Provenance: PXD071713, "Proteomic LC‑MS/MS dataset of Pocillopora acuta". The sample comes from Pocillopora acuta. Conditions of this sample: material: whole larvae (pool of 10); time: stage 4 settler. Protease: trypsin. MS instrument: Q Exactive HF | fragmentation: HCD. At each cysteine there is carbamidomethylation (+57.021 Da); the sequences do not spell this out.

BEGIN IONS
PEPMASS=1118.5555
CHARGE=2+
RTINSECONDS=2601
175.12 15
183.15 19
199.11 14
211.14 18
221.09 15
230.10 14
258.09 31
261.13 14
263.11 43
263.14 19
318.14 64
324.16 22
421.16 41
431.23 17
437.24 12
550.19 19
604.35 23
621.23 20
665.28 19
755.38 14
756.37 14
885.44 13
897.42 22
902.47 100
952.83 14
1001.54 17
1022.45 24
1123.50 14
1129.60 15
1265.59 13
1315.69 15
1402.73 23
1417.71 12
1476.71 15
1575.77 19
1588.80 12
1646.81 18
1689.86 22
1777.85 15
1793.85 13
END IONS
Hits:
- TPFLMAGTSYADLLSHDIQR - probable
PTMs: none; Theoretical neutral mass: 2235.0994 Da; Precursor error: -1.3 ppm; Intensity explained: 12%; From protein: Trifunctional enzyme subunit beta, mitochondrial (PMEA_00003639, A0AAU9WAQ3); Residues: 91-110; Neutral mass: 2235.096 Da
Labelled peaks:
175.12	y1
199.11	b2
755.38	y6
1417.71	y12
1575.77	y14
1646.81	y15
1777.85	y16